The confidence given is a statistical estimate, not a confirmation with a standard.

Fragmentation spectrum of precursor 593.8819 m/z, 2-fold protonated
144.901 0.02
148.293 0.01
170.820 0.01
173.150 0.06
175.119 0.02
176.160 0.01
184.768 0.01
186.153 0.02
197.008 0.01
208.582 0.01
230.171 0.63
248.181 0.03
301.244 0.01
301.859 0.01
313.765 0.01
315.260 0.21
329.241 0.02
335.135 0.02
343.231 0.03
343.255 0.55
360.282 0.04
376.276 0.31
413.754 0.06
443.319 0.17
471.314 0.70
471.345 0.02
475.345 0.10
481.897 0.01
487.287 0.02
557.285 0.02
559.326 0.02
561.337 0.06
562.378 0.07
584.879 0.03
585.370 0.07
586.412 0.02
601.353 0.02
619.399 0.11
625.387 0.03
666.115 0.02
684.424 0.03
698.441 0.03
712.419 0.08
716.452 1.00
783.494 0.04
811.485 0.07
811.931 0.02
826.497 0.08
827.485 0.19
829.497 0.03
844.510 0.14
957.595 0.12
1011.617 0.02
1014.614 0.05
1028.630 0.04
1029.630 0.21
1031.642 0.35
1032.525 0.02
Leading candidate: [TMT6plex]-LQPGSVK[TMT6plex] - 50% / [TMT6plex]-IQPGSVK[TMT6plex] - 50%
These differ only by I and L, which have the same mass.
Neutral mass: 1185.749 Da
Fragment annotation (first sequence):
intact tag	230.171
a(1)	315.260
b(1)	343.255
y(1)	376.276
y(6)-H2O++	413.754
a(2)	443.319
b(2)	471.314
y(2)	475.345
y(3)	562.378
precursor-H2O++	584.879
precursor-NH3++	585.370
y(4)	619.399
b(4)	625.387
a(5)	684.424
y(5)-H2O	698.441
b(5)	712.419
y(5)	716.452
a(6)	783.494
b(6)	811.485
y(6)-H2O	826.497
y(6)-NH3	827.485
y(6)	844.510

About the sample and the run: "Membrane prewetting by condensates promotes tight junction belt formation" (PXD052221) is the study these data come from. Taxon: Canis lupus familiaris. Sample details: strain: MDCK-II. For digestion, trypsin was used. Instrument of acquisition: Orbitrap Fusion Lumos.